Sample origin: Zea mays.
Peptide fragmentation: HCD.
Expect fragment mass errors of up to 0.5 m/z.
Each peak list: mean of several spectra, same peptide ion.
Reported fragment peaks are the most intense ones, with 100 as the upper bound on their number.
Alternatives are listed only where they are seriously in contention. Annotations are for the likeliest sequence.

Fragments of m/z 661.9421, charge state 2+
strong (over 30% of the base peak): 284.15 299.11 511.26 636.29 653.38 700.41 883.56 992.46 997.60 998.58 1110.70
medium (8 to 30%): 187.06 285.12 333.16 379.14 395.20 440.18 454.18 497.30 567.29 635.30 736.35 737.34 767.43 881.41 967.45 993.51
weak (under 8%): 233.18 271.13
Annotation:
883.56	y8
997.60	y9 +N
1110.70	y10 +L
440.18	b4
511.26	b5 +A
653.38	p-H2O 2+
998.58	y9 isotope
Candidate: VLLNAILVQIVK, 0.90
Molecular formula: C63H115N15O15
Calculated monoisotopic mass: 1321.8697 Da
Cleavages seen: 4 of 11
Order taken from the database: V1-L2, I6-K12